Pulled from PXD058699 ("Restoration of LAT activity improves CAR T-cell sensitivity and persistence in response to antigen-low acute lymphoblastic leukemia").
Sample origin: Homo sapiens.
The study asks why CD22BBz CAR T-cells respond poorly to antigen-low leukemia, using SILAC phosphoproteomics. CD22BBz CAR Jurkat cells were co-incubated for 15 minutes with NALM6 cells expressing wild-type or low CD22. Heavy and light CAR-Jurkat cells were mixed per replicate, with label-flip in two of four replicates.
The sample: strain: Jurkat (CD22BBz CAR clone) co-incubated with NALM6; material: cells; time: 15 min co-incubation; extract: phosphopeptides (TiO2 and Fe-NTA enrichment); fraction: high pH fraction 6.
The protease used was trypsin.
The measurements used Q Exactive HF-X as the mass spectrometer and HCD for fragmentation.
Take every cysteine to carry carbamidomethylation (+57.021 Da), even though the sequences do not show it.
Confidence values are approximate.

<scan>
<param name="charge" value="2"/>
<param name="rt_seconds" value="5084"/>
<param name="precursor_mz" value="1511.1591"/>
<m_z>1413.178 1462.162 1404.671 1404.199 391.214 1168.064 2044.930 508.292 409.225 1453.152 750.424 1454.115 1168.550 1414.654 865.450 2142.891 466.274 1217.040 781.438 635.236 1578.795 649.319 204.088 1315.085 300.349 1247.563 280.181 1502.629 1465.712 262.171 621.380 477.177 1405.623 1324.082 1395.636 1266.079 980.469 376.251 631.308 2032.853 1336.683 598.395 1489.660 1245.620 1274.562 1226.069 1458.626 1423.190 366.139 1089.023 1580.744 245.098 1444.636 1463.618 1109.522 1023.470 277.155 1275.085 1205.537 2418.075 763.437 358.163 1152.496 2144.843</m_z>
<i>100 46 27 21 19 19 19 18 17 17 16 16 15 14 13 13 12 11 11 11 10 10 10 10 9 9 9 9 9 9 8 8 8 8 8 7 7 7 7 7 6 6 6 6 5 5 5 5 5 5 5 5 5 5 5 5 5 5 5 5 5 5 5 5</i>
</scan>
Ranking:
- YLVDGTK[+4.0251]PNAGSEEIS[+79.9663]S[+79.9663]EDDELVEEK[+4.0251]	99%
Modifications: a SILAC label on K7, phosphorylation on S16, phosphorylation on S17 and a SILAC label on K26 | Chemical formula: C120H183[2H]8N29O57P2 | Calculated monoisotopic mass: 3020.2916 Da | Precursor mass error: +4.0 ppm | Protein: Protein AATF (AATF, Q9NY61) | Location: 305-330 | Precursor neutral mass: 3020.304 Da
Matched peaks: 262.171: y2-H2O, 277.155: b2, 280.181: y2, 358.163: internal DEL, 391.214: y3-H2O, 409.225: y3, 508.292: y4, 621.380: y5, 631.308: b6-H2O, 649.319: b6, 750.424: y6, 763.437: b7-H2O, 781.438: b7, 865.450: y7, 980.469: y8, 1109.522: y9, 1217.040: y22-H3PO4++, 1274.562: y23-H3PO4++, 1324.082: y24-H3PO4++, 1336.683: b13, 1458.626: y12-H3PO4, 1462.162: prec-H3PO4++, 1465.712: b14, 1502.629: prec-NH3++, 1578.795: b15, 2142.891: y19-H3PO4